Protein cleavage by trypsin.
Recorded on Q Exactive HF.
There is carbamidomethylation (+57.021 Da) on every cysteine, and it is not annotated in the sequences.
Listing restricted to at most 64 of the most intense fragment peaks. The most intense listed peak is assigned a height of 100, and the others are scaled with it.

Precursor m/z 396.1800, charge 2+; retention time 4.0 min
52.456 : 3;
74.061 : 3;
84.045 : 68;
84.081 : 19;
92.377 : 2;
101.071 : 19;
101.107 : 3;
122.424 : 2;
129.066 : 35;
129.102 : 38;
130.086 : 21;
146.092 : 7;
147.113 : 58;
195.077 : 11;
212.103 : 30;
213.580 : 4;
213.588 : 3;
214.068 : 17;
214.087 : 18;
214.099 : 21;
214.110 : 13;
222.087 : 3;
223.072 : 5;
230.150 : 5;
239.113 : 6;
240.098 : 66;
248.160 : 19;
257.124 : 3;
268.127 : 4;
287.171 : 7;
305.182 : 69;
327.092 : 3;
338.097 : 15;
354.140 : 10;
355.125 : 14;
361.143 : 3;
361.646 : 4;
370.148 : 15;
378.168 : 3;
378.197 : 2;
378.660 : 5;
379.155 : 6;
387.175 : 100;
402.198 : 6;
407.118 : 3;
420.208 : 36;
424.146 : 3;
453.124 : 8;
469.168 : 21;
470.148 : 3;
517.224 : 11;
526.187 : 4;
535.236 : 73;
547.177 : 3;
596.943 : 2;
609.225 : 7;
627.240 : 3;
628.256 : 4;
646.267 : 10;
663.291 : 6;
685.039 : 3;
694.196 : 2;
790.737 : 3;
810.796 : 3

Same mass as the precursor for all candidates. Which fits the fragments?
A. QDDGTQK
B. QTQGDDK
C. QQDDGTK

Answer: C

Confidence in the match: almost certain, 99%
Peak annotations: y1 at 147.113, y2 at 248.160, y3 at 305.182, y4 at 420.208, y5 at 535.236, y6 at 663.291, b2 at 257.124, y1-H2O at 129.102, y1-NH3 at 130.086, y2-H2O at 230.150, y3-H2O at 287.171, y4-H2O at 402.198, y5-H2O at 517.224, y6-NH3 at 646.267, b2-H2O at 239.113, b2-NH3 at 240.098, b3-H2O at 354.140, b3-NH3 at 355.125, b4-H2O at 469.168, b4-NH3 at 470.148, b5-H2O at 526.187, b6-H2O at 627.240, a1 at 101.071, precursor-H2O 2+ at 387.175, immonium T at 74.061, immonium Q-NH3 at 84.045, immonium K-NH3 at 84.081, immonium K at 101.107